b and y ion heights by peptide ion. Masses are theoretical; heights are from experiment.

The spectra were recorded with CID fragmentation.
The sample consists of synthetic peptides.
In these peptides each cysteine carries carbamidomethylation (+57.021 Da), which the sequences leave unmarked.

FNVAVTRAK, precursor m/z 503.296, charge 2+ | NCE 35
645.404   1000 "y6+"
475.299   836 "y4+"
262.119   656 "b2+"
574.367   422 "y5+"
744.473   302 "y7+"
429.761   249 "y8++"
430.243   249 "b8++"
361.187   234 "b3+"
372.740   127 "y7++"
432.224   99 "b4+"
859.478   86 "b8+"
374.251   57 "y3+"
858.516   53 "y8+"
238.153   42 "y4++"
788.441   41 "b7+"
632.340   31 "b6+"
147.113   19 "y1+"
218.150   17 "y2+"
287.687   13 "y5++"
531.293   12 "b5+"
323.206   3 "y6++"

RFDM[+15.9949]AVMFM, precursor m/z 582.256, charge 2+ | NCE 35
507.730   1000 "b8++"
867.385   837 "b7+"
297.127   569 "y2+"
736.345   496 "b6+"
428.167   384 "y3+"
1014.454   217 "b8+"
434.196   115 "b7++"
527.236   58 "y4+"
637.276   43 "b5+"
566.239   42 "b4+"
368.676   18 "b6++"
598.273   13 "y5+"
304.177   9 "b2+"
419.204   8 "b3+"
319.142   7 "b5++"
860.335   3 "y7+"
745.308   3 "y6+"
1007.404   2 "y8+"
283.623   1 "b4++"

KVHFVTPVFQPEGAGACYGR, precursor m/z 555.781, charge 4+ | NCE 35
592.335   1000 "b10++"
513.277   588 "b14+++"
683.293   538 "y6+"
733.893   521 "b13++"
797.922   477 "b15++"
519.227   467 "y10++"
705.382   436 "b12++"
769.412   427 "b14++"
489.598   417 "b13+++"
470.591   312 "b12+++"
470.701   312 "y9++"
611.366   265 "b5+"
528.305   240 "b9++"
811.352   228 "y8+"
532.284   216 "b15+++"
395.204   204 "y3+"
395.226   204 "b10+++"
406.179   203 "y8++"
342.150   174 "y6++"
454.771   172 "b8++"
626.271   167 "y5+"
833.441   153 "b16++"
609.307   134 "b17+++"
706.325   129 "y13++"
512.298   122 "b4+"
712.414   110 "b6+"
754.330   92 "y7+"
663.661   84 "b18+++"
278.121   80 "y4++"
640.861   78 "b11++"
356.711   69 "b6++"
377.669   58 "y7++"
427.577   58 "b11+++"
313.639   57 "y5++"
913.456   55 "b17++"
1037.447   48 "y10+"
175.119   47 "y1+"
682.668   41 "b19+++"
232.140   41 "y2+"
303.517   35 "b8+++"
583.256   35 "y11++"
405.237   27 "b7++"
365.230   25 "b3+"
908.535   22 "b8+"
805.375   22 "y15++"
228.171   17 "b2+"
352.539   15 "b9+++"
809.467   13 "b7+"
270.494   11 "b7+++"
198.106   9 "y3++"
306.187   9 "b5++"
940.394   9 "y9+"
183.118   8 "b3++"
555.963   7 "b16+++"
1055.604   5 "b9+"
204.460   4 "b5+++"
1183.662   4 "b10+"
928.443   3 "y17++"
238.143   2 "b6+++"
1023.499   2 "b19++"
555.234   2 "y4+"
1312.574   1 "y12+"